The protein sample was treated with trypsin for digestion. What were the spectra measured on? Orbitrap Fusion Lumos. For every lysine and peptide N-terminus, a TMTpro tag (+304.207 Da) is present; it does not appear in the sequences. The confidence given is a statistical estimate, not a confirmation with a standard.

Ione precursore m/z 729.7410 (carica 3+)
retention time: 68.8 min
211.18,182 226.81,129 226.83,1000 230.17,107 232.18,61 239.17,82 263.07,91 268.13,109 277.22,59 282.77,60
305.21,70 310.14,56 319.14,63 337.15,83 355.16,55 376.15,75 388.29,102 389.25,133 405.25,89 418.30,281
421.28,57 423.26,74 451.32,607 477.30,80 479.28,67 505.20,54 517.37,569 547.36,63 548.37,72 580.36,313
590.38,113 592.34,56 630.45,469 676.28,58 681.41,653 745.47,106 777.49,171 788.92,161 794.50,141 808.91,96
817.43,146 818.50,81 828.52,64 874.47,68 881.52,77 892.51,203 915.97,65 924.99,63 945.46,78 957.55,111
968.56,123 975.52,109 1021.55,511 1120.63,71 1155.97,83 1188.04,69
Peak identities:
  681.41 y3
  451.32 y1
  517.37 b2
  1021.55 b6
  630.45 b3
  580.36 y2
  418.30 b1
  892.51 b5
  777.49 b4
  794.50 y4
  968.56 y6
  957.55 b6-64
  263.07 internal M[+15.9949]D
  881.52 y5
  376.15 internal IM[+15.9949]D
  305.21 intact tag
  828.52 b5-64
  505.20 internal IM[+15.9949]DE
Best candidate: IVIM[+15.9949]DEPTSSLTEK
Probability: 99%
Alternative assignments: -
Modified residues: oxidation on M4
Monoisotopic mass: 2186.2001 Da
Share of listed intensity explained: 52%
Backbone bonds with an ion: 12 of 13